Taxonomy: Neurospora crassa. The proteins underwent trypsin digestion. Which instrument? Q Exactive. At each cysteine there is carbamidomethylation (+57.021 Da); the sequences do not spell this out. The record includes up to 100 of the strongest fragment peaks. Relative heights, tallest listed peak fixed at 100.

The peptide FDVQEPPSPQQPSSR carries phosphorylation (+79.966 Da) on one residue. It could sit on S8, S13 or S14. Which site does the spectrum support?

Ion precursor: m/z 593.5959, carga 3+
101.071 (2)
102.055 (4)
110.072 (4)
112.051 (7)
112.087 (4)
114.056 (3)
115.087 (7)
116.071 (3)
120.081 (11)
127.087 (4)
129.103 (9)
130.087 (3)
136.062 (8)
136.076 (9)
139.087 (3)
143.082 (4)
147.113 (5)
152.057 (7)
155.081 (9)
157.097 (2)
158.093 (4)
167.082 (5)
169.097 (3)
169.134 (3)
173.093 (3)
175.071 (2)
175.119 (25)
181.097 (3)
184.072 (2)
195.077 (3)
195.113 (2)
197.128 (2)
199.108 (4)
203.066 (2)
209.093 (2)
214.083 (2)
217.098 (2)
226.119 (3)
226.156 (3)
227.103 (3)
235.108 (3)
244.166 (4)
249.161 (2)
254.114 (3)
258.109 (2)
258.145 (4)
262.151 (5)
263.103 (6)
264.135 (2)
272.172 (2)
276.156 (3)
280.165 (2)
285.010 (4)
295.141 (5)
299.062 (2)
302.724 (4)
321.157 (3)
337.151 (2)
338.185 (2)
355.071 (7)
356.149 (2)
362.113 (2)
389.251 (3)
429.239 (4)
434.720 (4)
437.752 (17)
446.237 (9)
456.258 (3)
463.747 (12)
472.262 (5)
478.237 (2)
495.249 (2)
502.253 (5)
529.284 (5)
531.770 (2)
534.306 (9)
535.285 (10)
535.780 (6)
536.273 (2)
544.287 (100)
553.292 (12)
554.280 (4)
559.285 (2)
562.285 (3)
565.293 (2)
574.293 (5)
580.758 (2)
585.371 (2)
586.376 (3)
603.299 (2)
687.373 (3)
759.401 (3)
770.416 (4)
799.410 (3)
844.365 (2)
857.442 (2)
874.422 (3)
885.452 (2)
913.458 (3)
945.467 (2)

The site is S8, and the peptide is written FDVQEPPS[+79.9663]PQQPSSR. Ion evidence (y4 at 446.237, y5 at 574.293 and y7 at 799.410) fits S8, not S13. The evidence from y2 at 262.151, y4 at 446.237 and y5 at 574.293 fits S8 and not S14.

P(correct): 99%
Fragment ions:
Q immonium 101.07
E immonium 102.06
R-NH3 immonium 112.09
F immonium 120.08
y1-NH3 158.09
y1 175.12
a2 235.11
y2 262.15
b2 263.10
y8-H3PO4²⁺ 434.72
y4 446.24
y10-H3PO4²⁺ 531.77
y5 574.29
y10²⁺ 580.76
y7 799.41